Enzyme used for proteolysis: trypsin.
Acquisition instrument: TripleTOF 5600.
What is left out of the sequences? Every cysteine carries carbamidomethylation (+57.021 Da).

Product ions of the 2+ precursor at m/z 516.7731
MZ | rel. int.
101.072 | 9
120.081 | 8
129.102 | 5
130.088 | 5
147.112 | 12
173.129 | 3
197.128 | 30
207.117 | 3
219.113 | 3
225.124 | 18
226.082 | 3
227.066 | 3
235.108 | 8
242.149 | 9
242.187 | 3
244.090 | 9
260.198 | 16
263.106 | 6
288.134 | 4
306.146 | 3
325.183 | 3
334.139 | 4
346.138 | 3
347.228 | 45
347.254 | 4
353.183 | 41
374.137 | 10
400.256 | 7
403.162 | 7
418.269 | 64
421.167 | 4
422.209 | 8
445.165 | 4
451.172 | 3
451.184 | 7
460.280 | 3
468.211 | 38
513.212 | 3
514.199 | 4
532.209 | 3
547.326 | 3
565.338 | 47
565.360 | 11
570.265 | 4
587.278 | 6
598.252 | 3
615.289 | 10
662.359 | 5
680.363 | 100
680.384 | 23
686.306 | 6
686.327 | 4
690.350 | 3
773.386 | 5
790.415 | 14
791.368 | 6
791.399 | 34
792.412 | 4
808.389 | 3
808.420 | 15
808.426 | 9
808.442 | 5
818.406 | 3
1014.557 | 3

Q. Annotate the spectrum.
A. {"101.072": "imm Q", "120.081": "imm F", "129.102": "y1-H2O", "130.088": "y1-NH3", "147.112": "y1", "197.128": "a2", "219.113": "int. FA", "225.124": "b2", "235.108": "int. DF-CO", "242.149": "int. LQ", "242.187": "y2-H2O", "260.198": "y2", "263.106": "int. DF", "288.134": "int. FAS-H2O", "306.146": "int. FAS", "325.183": "a3", "334.139": "int. DFA", "347.228": "y3", "353.183": "b3", "400.256": "y4-H2O", "418.269": "y4", "451.184": "b4-NH3", "468.211": "b4", "547.326": "y5-H2O", "565.338": "y5", "598.252": "b5-NH3", "615.289": "b5", "662.359": "y6-H2O", "680.363": "y6", "686.306": "b6", "790.415": "y7-H2O", "791.399": "y7-NH3", "808.420": "y7"}

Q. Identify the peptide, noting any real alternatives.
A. (-17.03)-QLQDFASLK
Estimated confidence: 99%

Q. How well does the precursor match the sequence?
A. The deviation from the calculated m/z of 516.7717 is +2.8 ppm.